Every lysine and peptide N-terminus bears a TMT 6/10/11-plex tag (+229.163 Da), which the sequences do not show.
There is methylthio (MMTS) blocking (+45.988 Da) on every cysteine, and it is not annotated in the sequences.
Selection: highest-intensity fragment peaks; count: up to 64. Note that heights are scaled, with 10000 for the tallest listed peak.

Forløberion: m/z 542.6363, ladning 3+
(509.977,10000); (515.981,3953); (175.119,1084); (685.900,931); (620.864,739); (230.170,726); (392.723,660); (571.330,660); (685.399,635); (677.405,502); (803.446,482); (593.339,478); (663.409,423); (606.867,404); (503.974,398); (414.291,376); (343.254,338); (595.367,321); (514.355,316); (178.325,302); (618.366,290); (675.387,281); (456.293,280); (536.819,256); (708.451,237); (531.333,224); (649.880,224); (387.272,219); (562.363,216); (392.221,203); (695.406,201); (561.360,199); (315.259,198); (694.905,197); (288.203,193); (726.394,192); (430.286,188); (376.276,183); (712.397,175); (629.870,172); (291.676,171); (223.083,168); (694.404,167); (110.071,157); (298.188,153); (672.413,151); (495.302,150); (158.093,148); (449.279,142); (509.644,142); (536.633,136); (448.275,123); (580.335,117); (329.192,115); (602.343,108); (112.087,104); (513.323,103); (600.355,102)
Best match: ISTSGQIRS[Phospho]VIR (99%)
PTMs: phosphorylation on S9 | Chemical formula: C63[13C]4H122N20[15N]O23P | Calculated monoisotopic mass: 1624.8865 Da | Mass error: +0.4 ppm | Share of listed intensity explained: 59% | Species: Mus musculus | Stretches of unproven order: I7-R8
Identified fragments:
p-H3PO4+++: 509.977
y1: 175.119
b10-H3PO4++: 620.864
cleaved tag: 230.170
b9-H3PO4++: 571.330
b11-H3PO4++: 677.405
b6: 803.446
y11-H3PO4++: 593.339
b1: 343.254
b4: 618.366
b5: 675.387
y4-H3PO4: 456.293
b8++: 536.819
b3: 531.333
y3: 387.272
a1: 315.259
y2: 288.203
b11++: 726.394
b2: 430.286
y1-NH3: 158.093
p-H2O+++: 536.633
Imm-R-NH3: 112.087
b3-H2O: 513.323
b4-H2O: 600.355

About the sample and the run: This sample is of Mus musculus origin. Recorded for this sample: strain: C57BL/6J; material: quadriceps muscle; extract: TiO2 phosphopeptide enrichment (acetyl-lysine flow-through); sex: male; mixed groups: young, aged, aged + Corylin, pooled reference. Cleavage enzyme: trypsin. The experiment used Orbitrap Fusion Lumos as its mass spectrometer.